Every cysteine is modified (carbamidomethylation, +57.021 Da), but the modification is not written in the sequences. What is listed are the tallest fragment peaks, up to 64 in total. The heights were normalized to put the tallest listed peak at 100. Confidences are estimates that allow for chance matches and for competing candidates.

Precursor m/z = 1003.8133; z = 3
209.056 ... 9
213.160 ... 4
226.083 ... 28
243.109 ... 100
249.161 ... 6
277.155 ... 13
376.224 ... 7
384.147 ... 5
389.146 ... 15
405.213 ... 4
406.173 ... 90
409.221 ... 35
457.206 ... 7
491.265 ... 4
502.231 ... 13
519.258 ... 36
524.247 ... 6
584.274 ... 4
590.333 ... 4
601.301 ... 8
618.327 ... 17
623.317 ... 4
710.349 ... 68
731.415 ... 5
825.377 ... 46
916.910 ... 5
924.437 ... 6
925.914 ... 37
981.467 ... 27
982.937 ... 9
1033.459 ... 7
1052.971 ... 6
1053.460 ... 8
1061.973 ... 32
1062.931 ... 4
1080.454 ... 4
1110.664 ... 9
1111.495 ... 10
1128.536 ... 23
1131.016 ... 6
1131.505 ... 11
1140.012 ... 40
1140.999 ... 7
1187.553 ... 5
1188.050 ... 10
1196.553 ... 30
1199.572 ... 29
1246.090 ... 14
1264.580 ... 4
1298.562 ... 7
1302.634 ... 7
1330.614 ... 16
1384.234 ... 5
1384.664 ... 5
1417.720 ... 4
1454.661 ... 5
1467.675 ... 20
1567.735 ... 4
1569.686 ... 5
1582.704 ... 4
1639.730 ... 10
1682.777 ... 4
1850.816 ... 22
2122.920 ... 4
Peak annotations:
* 213.160 = int(LV)
* 226.083 = b2-NH3
* 243.109 = b2
* 249.161 = int(YL-CO)
* 277.155 = int(YL)
* 376.224 = int(YLV)
* 389.146 = b3-NH3
* 405.213 = int(QYL)
* 406.173 = b3
* 409.221 = y3
* 491.265 = a4
* 502.231 = b4-NH3
* 519.258 = b4
* 524.247 = y4
* 590.333 = a5
* 601.301 = b5-NH3
* 618.327 = b5
* 623.317 = y5
* 710.349 = y6
* 731.415 = b6
* 825.377 = y7
* 916.910 = y17-H2O 2+
* 924.437 = y8
* 925.914 = y17 2+
* 981.467 = y9
* 982.937 = y18 2+
* 1033.459 = y19 2+
* 1052.971 = y20-H2O 2+
* 1053.460 = y20-NH3 2+
* 1061.973 = y20 2+
* 1111.495 = y21 2+
* 1128.536 = y10
* 1131.016 = y22-H2O 2+
* 1131.505 = y22-NH3 2+
* 1140.012 = y22 2+
* 1187.553 = y23-H2O 2+
* 1188.050 = y23-NH3 2+
* 1196.553 = y23 2+
* 1199.572 = y11
* 1246.090 = y24 2+
* 1302.634 = y25 2+
* 1330.614 = y12
* 1467.675 = y13
* 1582.704 = y14
* 1639.730 = y15
* 1850.816 = y17
* 2122.920 = y20
Top hit: NQYLVLGVGTNPNGDHMAFGVN(+0.98)SVDSFR - 99%
Molecular formula: C131H197N37O43S; Mass error: +3.1 ppm; Matched intensity: 91%; Bond coverage: 23 of 27; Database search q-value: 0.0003; Observed mass: 3008.418 Da; Stretches of unproven order: N1-Q2, P12-N13, S26-R28

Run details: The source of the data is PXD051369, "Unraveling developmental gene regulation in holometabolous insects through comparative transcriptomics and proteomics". Origin (species): Bombyx mori. The sample: material: whole animal; time: pupa, day 3 post-pupation; stage: pupa. Digested with trypsin. How were the spectra acquired? On Orbitrap Exploris 480, using HCD.